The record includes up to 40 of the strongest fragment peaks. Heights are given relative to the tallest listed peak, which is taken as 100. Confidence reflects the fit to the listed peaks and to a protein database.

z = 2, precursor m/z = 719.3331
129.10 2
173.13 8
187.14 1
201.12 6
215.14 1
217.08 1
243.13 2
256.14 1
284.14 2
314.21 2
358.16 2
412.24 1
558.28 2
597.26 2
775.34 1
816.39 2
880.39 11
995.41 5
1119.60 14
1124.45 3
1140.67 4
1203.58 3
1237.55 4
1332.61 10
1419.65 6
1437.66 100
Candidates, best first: {"SLLEDPWKSM(ox)ES": "99%"}
Mods: oxidation on M10
Theoretical neutral mass: 1436.6493 Da
Precursor error: +1.6 ppm
Bond coverage: 7 of 11
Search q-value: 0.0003
Protein: GTPase Era, mitochondrial (ERAL1, O75616)
Measured neutral mass: 1436.652 Da
Residues whose order the peaks leave open: S1-L2, P6-W7, K8-M10
Annotated peaks:
y5 597.26
y7 880.39
y8 995.41
y9 1124.45
y10 1237.55
b2 201.12
b3 314.21
b5 558.28
b10 1203.58
b11 1332.61
y2-H2O 217.08
y7-CH4SO 816.39
a2 173.13
parent 1437.66
int LED 358.16
int PWK 412.24
int PWKSM(ox)E 775.34

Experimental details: The sample derives from Homo sapiens. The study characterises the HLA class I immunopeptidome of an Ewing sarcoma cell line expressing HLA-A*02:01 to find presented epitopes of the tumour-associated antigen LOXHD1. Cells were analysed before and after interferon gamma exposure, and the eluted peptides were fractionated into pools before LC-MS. Experimental condition: run type: fraction series; strain: SK-N-MC expressing HLA-A*02:01; material: cells; health: Ewing sarcoma; treatment: untreated; extract: HLA class I peptides (bb7.2 immunoprecipitation); fraction: 7. Measurement was carried out with no protease digestion. The instrument used was Orbitrap Fusion.